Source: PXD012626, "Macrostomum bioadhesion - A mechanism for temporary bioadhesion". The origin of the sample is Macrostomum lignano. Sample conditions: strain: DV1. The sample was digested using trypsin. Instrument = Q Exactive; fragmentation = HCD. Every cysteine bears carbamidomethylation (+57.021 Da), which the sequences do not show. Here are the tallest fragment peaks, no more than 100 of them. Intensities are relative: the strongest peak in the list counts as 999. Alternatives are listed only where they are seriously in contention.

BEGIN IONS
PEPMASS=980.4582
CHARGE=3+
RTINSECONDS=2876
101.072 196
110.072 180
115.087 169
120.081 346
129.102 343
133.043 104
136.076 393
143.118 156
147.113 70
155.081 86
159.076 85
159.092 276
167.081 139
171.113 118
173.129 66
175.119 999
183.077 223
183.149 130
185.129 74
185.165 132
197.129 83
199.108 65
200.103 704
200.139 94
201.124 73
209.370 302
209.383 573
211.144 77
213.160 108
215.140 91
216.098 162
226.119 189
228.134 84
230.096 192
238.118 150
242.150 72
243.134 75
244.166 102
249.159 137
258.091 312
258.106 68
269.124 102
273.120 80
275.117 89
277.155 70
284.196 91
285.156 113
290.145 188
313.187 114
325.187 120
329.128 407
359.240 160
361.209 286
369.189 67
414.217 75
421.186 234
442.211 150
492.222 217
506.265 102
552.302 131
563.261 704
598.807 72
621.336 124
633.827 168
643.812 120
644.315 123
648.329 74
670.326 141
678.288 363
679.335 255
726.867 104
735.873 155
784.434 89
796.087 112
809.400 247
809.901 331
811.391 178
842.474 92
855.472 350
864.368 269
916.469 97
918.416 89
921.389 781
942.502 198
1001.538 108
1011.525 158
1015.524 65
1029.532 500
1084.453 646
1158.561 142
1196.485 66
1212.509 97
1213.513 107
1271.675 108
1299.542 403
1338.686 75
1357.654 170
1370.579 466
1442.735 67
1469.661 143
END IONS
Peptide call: AQISDRLASSPCALVASQYGWDAAMDR, 90%
Calculated mass: 2938.3702 Da
Precursor error: -5.9 ppm
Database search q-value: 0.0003
Observed mass: 2938.353 Da
Order not fixed by the main ion series: A1-Q2, S4-L7, P11-C12
Marked peaks: imm(Q) at 101.072, imm(C(cam)) at 133.043, imm(Y) at 136.076, internal VA-CO at 143.118, internal AS at 159.076, imm(W) at 159.092, internal VA at 171.113, internal IS-CO at 173.129, y1 at 175.119, b2-NH3 at 183.077, internal LA at 185.129, internal LV-CO at 185.165, b2 at 200.103, internal IS at 201.124, internal LV at 213.160, internal SQ at 216.098, internal PC-CO at 230.096, internal QI at 242.150, internal PC at 258.091, internal DAA at 258.106, y2-NH3 at 273.120, internal ALV at 284.196, y2 at 290.145, b3 at 313.187, internal PCA at 329.128, y3 at 421.186, internal PCAL at 442.211, y4 at 492.222, b10-H2O²⁺ at 506.265, y5 at 563.261, b12²⁺ at 643.812, b12²⁺+i at 644.315, b13-H2O²⁺ at 670.326, y6 at 678.288, b13²⁺ at 679.335, b14-H2O²⁺ at 726.867, b14²⁺ at 735.873, b7 at 784.434, b8 at 855.472, y7 at 864.368, y8 at 921.389, b9 at 942.502, a10 at 1001.538, b10-H2O at 1011.525, b10 at 1029.532, y9 at 1084.453, y10 at 1212.509, y10+i at 1213.513, y11 at 1299.542, b13 at 1357.654, y12 at 1370.579, y13 at 1469.661